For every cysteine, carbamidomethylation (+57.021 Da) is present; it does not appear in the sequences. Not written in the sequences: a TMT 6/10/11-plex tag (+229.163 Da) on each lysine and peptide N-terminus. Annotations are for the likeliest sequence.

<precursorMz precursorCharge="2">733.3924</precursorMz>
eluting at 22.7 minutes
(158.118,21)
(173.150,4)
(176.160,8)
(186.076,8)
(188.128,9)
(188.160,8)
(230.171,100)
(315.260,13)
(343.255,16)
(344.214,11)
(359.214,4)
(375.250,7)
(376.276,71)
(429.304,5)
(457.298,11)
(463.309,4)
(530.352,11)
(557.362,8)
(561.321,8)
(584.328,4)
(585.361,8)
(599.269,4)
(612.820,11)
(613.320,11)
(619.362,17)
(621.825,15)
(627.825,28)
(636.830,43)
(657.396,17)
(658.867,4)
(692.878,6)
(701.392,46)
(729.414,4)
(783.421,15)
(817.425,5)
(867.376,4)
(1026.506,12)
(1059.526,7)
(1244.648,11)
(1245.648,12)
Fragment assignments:
376.276  y1 +K
619.362  y3 +QD
343.255  b1 +L
457.298  b2 +N
585.361  b3 +Q
817.425  y5-CH4SO
1059.526  y7-CH4SO
783.421  b5-CH4SO
1026.506  b7-CH4SO
315.260  a1
429.304  a2
557.362  a3
701.392  p-CH4SO^2
230.171  whole tag
Assignment: LNQM[Oxidation]DQDK
How sure: 0.98
Mods: oxidation on M4
Molecular formula: C55[13C]8H106N14[15N]2O21S
Monoisotopic mass: 1464.7648 Da
Mass error: +3.7 ppm
Explained intensity: 55%
From protein: DNA replication licensing factor MCM2 (Mcm2, P97310)
Taxon: Mus musculus

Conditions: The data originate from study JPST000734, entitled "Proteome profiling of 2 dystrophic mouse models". Species of origin: Mus musculus. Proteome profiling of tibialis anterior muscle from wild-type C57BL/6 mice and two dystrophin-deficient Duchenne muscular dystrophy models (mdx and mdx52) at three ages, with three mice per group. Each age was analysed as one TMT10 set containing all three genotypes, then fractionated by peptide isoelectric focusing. Recorded for this sample: strain: C57BL/6 background; material: tibialis anterior muscle; health: mixed: healthy and Duchenne muscular dystrophy models; multiplexed genotypes: wild type, mdx, mdx52 (3 mice each); fraction: IEF fraction 33. Digestion enzyme: trypsin. Instrument: Q Exactive (fragmentation by HCD).